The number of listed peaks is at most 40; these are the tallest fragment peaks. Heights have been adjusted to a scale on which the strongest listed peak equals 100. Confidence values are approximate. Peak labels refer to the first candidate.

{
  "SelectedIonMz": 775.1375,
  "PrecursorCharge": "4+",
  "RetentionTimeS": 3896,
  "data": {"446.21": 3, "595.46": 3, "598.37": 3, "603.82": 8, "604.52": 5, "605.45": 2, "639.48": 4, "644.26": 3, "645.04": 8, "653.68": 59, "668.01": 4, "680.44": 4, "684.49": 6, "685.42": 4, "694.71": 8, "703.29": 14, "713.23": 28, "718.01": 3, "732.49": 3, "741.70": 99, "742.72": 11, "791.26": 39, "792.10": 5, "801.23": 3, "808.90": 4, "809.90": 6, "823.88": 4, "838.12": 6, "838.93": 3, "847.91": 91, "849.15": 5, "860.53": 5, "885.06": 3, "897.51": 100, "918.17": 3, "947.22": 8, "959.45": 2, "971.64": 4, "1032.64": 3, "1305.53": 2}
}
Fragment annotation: y13^2 = 684.49, y14^2 +G = 713.23, y15^2 +G = 741.70, y16^2 +V = 791.26, y17^2 +I = 847.91, b4 = 446.21, b11^2 = 603.82, b12 +V = 1305.53, b12^2 = 653.68, b13^2 +V = 703.29, b15^2 +IV = 808.90
Possible peptides: {"DAC(cam)VKTC(cam)EAGNVVIVGGGDTATVAKKYGKE": 0.90}
Mods: carbamidomethylation on C3 and carbamidomethylation on C7
Elemental formula: C130H217N37O46S2
Precursor mass error: -0.4 ppm
Matched intensity: 61%
Bonds covered: 8 of 29
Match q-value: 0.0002
Protein match: Phosphoglycerate kinase (pgk1, O60101)
Order not fixed by the main ion series: D1-V4, K5-N11, G18-E30

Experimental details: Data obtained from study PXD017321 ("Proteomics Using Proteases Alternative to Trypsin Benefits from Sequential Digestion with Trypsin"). Sampled organism(s): Schizosaccharomyces pombe OY26. The study compares proteases alternative to trypsin (elastase, AspN, GluC, chymotrypsin, proteinase K), alone or in sequential digestion with trypsin, for protein identification and sequence coverage in fission yeast whole cell lysates. The runs deposited here are replicate digests of one lysate with AspN or GluC. Conditions of this sample: strain: oy26; material: whole cell lysate; extract: in-gel digest with AspN. Proteins were cut into peptides with Asp-N. Measured on LTQ Orbitrap Elite (CID). Fragment masses are of low resolution, good to about 0.5 m/z.